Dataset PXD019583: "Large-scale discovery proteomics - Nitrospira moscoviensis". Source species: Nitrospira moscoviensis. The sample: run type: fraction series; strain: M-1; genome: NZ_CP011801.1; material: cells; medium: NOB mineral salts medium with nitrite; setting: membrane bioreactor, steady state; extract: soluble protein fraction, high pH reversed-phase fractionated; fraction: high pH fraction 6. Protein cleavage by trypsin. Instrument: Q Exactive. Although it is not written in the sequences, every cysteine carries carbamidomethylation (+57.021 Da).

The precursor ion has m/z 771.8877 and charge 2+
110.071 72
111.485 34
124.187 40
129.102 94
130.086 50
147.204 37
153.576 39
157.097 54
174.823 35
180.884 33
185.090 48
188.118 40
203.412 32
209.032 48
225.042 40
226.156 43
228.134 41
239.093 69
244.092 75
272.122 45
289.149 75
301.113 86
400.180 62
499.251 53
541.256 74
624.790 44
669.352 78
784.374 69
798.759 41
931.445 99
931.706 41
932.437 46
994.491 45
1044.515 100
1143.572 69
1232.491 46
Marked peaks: y5+ 541.256 | y6+ +K 669.352 | y7+ +D 784.374 | y8+ +F 931.445 | y9+ +L 1044.515 | b2+ +VG 157.097 | b3+ +D 272.122 | b4+ +Q 400.180 | b5+ +V 499.251 | y1-NH3+ 130.086 | a2+ 129.102 | int(GDQ) 301.113
Candidate: VGDQVLFDKYSGSK
Estimated confidence: 0.99
Next best: n/a
PTMs: none; Elemental formula: C69H107N17O23; Monoisotopic mass: 1541.7726 Da; Mass error: -7.6 ppm; Matched intensity: 43%; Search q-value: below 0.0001; Protein match: Co-chaperonin GroES (groS, A0A0K2GAU8); Protein positions: 64-77